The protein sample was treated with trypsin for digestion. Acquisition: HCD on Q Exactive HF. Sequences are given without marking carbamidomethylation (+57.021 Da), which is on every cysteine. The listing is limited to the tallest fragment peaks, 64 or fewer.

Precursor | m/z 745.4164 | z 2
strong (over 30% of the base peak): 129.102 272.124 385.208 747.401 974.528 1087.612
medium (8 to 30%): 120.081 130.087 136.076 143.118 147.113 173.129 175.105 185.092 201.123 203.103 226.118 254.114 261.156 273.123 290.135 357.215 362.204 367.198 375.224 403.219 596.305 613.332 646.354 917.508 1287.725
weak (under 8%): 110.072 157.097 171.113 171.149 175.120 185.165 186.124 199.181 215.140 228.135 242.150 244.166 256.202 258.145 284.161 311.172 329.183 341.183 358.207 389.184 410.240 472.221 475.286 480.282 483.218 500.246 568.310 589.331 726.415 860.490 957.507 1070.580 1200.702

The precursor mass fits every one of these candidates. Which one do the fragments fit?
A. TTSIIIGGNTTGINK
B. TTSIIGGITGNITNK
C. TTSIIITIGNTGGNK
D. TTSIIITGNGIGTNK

Candidate B: TTSIIGGITGNITNK.

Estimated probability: 99%
Explained peaks: 147.113 (y1 +K); 261.156 (y2 +N); 362.204 (y3 +T); 475.286 (y4 +I); 589.331 (y5 +N); 646.354 (y6 +G); 747.401 (y7 +T); 860.490 (y8 +I); 917.508 (y9 +G); 974.528 (y10 +G); 1087.612 (y11 +I); 1200.702 (y12 +I); 1287.725 (y13 +S); 203.103 (b2 +TT); 290.135 (b3 +S); 403.219 (b4 +I); 129.102 (y1-H2O); 130.087 (y1-NH3); 957.507 (y10-NH3); 1070.580 (y11-NH3); 185.092 (b2-H2O); 272.124 (b3-H2O); 385.208 (b4-H2O); 175.105 (a2); 375.224 (a4); 143.118 (int. IG-CO); 171.113 (int. IG); 173.129 (int. SI-CO); 201.123 (int. SI); 215.140 (int. IT); 228.135 (int. NI); 311.172 (int. NIT-H2O); 329.183 (int. NIT)